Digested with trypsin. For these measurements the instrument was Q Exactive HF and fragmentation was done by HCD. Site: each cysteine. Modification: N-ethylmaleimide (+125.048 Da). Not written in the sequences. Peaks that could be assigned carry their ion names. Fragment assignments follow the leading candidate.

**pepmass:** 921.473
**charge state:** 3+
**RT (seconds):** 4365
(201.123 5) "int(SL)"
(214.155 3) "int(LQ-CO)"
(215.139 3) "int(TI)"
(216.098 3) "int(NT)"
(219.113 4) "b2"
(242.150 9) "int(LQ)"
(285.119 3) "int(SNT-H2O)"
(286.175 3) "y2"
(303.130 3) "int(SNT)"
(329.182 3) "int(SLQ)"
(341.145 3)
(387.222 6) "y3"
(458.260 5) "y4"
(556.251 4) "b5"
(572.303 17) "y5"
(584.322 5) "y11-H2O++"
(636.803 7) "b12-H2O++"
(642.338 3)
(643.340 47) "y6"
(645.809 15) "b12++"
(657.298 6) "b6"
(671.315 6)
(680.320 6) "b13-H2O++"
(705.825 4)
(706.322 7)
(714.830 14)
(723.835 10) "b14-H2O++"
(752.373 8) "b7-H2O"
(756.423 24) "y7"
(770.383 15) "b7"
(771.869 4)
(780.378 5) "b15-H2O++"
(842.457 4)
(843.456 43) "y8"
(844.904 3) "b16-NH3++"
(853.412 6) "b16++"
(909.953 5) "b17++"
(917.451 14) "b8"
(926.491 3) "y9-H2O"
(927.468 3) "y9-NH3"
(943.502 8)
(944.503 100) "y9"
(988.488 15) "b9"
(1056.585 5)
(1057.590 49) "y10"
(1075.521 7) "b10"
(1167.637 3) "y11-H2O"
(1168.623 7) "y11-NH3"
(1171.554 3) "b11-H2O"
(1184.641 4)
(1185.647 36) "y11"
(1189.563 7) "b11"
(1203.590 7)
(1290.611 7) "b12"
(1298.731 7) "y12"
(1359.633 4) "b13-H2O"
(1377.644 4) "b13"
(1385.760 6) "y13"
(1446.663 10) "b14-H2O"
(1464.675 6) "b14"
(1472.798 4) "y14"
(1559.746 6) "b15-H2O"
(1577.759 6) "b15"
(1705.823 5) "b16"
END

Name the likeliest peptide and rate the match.
FAAEHTIFASNTSSLQITSIANATTR[Label:13C(6)15N(4)] [0.99]

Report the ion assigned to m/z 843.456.
Ion: y8. m/z: 843.456. Corresponds to the last 8 residues (SIANATTR), charge 1+.

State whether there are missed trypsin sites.
Count: 0.

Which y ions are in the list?
y2, y3, y4, y5, y6, y7, y8, y9, y10, y11, y12, y13 and y14.